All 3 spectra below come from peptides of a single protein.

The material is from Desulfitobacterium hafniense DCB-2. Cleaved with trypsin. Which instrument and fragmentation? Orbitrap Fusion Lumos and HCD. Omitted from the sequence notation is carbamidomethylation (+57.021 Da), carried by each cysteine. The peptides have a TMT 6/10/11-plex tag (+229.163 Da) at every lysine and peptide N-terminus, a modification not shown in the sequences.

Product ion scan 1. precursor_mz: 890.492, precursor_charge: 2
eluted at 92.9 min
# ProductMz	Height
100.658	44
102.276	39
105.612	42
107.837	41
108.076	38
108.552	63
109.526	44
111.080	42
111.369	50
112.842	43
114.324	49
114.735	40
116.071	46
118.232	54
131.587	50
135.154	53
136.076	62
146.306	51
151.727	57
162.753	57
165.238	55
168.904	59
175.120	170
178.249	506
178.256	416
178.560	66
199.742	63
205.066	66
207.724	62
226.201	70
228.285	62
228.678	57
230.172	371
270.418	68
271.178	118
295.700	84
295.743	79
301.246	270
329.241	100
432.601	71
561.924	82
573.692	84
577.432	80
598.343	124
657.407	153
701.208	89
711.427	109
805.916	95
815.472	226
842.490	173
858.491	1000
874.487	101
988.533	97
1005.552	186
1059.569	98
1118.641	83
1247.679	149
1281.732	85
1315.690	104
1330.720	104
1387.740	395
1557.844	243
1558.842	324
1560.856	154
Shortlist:
#1 VGM[Oxidation]ELYNAAGAGIIR | 0.99
What each peak is: Imm-Y at 136.076; y1 at 175.120; intact tag at 230.172; y2-17 at 271.178; a1 at 301.246; b1 at 329.241; b4-64 at 598.343; y7 at 657.407; b5-64 at 711.427; y9 at 842.490; prec-64^2 at 858.491; b6-64 at 874.487; y10-17 at 988.533; y10 at 1005.552; b8-64 at 1059.569; y11 at 1118.641; y12 at 1247.679; b12-64 at 1315.690; y13-64 at 1330.720; y14-64 at 1387.740

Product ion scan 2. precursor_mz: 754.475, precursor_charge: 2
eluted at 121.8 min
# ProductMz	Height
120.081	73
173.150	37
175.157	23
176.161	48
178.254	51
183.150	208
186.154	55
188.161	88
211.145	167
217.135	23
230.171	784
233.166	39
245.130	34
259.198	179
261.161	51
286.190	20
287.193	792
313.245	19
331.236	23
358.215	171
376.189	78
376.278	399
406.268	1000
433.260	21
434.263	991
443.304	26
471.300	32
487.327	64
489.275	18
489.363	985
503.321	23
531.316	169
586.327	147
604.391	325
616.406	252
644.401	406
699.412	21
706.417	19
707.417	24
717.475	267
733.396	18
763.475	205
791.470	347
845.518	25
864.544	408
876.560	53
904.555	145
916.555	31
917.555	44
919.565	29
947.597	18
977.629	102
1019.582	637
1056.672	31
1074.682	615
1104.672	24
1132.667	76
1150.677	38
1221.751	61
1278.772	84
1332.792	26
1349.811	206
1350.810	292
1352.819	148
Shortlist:
#1 GFPIFLDLK | 0.99
What each peak is: Imm-F at 120.081; int. PI-28 at 183.150; int. PI at 211.145; int. FP-28 at 217.135; intact tag at 230.171; int. IF-28 at 233.166; int. FP at 245.130; a1 at 259.198; int. IF at 261.161; b1 at 287.193; int. FPI at 358.215; int. FLD at 376.189; y1 at 376.278; a2 at 406.268; b2 at 434.263; int. PIFL at 471.300; int. IFLD at 489.275; y2 at 489.363; a3 at 503.321; b3 at 531.316; int. PIFLD at 586.327; y3 at 604.391; a4 at 616.406; b4 at 644.401; int. PIFLDL at 699.412; y4 at 717.475; a5 at 763.475; b5 at 791.470; y5 at 864.544; a6 at 876.560; b6 at 904.555; y6 at 977.629; b7 at 1019.582; y7-18 at 1056.672; y7 at 1074.682; a8 at 1104.672; b8 at 1132.667; y8 at 1221.751

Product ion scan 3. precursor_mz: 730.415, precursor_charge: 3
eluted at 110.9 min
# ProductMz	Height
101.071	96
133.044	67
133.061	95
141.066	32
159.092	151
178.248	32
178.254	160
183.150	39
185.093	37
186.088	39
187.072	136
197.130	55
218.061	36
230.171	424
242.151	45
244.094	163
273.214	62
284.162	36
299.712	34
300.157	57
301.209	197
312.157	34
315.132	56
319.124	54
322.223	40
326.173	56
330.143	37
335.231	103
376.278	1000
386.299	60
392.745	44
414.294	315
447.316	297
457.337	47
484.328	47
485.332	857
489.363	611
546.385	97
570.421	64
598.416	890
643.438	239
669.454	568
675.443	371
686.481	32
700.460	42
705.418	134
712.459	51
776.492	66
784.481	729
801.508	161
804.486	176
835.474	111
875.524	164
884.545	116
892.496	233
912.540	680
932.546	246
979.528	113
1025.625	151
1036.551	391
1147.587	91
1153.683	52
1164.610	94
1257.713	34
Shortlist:
#1 ALALADQLQGSGCWLK | 0.99
What each peak is: Imm-Q at 101.071; Imm-C(cam) at 133.044; Imm-W at 159.092; int. QG at 186.088; int. AD at 187.072; int. GC at 218.061; intact tag at 230.171; int. QL at 242.151; int. DQ at 244.094; a1 at 273.214; int. LAD at 300.157; b1 at 301.209; int. ADQ at 315.132; int. QGSG at 330.143; y1 at 376.278; a2 at 386.299; b2 at 414.294; a3 at 457.337; b3 at 485.332; y2 at 489.363; a4 at 570.421; b4 at 598.416; b5 at 669.454; y3 at 675.443; b6 at 784.481; y4 at 835.474; a7 at 884.545; y5 at 892.496; b7 at 912.540; y6 at 979.528; b8 at 1025.625; y7 at 1036.551; y8-17 at 1147.587; b9 at 1153.683; y8 at 1164.610

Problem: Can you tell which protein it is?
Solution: Orotidine 5'-phosphate decarboxylase (pyrF, B8FT07).

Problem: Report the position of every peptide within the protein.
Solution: ALALADQLQGSGCWLK (26-41), VGMELYNAAGAGIIR (42-56), GFPIFLDLK (62-70).

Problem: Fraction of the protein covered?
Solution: The coverage comes to 40 of 242 residues, or 17%.